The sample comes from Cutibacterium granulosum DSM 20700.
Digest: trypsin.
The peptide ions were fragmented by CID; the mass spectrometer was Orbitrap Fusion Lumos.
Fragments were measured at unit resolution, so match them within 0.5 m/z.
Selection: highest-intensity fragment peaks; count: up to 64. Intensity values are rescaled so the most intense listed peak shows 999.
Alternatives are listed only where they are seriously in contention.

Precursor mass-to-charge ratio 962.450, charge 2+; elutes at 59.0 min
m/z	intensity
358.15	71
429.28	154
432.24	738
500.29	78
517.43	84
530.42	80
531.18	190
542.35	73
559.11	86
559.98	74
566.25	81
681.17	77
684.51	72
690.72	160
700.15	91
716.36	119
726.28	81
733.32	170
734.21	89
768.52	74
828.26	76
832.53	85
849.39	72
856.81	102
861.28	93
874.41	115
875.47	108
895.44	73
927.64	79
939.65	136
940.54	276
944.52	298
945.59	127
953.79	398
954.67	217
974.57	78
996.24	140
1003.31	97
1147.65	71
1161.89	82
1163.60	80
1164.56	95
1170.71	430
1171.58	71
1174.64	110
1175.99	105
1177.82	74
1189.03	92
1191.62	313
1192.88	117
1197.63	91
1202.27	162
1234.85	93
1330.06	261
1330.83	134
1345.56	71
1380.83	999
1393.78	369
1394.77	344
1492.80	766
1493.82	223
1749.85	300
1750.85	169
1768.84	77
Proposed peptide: RC(+57.02)DVPVFSMVPGMGTDR (confident, 99%)
Elemental formula: C80H130N24O25S3
Theoretical neutral mass: 1922.8801 Da
Matched intensity: 46%
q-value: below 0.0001
From protein: asparaginase (H641_05635, U1FAM5)
Location: 206-222
Species: Cutibacterium granulosum
Order not fixed by the main ion series: R1-D3, P5-V6, S8-M9, P11-G12, M13-D16
What each peak is:
m/z 432.24: b3
m/z 531.18: b4
m/z 716.36: y7-NH3
m/z 733.32: y7
m/z 734.21: y7+i
m/z 832.53: y8
m/z 874.41: b7
m/z 944.52: b8-NH3
m/z 945.59: b8-NH3+i
m/z 953.79: precursor-H2O²⁺
m/z 1163.60: a10
m/z 1174.64: b10-NH3
m/z 1191.62: b10
m/z 1197.63: y11
m/z 1345.56: b12
m/z 1393.78: y13
m/z 1394.77: y13+i
m/z 1492.80: y14
m/z 1493.82: y14+i
m/z 1749.85: b16